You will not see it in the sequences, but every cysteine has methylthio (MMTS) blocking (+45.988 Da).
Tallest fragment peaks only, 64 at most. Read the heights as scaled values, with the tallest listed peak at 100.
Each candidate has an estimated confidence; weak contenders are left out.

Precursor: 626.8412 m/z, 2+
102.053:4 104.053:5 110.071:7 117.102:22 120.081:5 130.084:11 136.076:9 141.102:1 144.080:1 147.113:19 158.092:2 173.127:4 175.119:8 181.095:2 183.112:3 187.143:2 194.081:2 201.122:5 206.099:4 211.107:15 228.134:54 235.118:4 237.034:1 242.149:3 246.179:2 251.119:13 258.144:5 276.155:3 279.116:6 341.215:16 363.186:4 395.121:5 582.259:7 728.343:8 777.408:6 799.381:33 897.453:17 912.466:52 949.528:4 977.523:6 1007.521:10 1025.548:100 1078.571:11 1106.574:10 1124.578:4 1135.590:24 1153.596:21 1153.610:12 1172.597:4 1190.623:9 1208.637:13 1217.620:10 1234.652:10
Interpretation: VQLLATEISEK with a sodium ion in place of a proton (+21.982 Da); the site is not settled (0.90)
From protein: Vitellogenin (EOD39_13742, A0A662YPA3) | Location: 1092-1102 | Measured neutral mass: 1251.668 Da
Fragment assignments:
1025.548,y9
228.134,b2
912.466,y8
799.381,y7
1135.590,y10-18
147.113,y1
341.215,b3
211.107,b2-17
1153.610,y10
130.084,y1-17
1078.571,a10
1106.574,b10
728.343,y6
777.408,b7
977.523,b9
258.144,y2-18
201.122,IS internal
949.528,a9
363.186,y3
173.127,IS-28 internal
242.149,QL internal
276.155,y2
183.112,IS-18 internal

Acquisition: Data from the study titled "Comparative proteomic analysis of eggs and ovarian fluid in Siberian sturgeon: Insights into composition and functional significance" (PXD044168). This sample is of Acipenser baerii origin. Digestion was done with trypsin. Run on Orbitrap Exploris 480.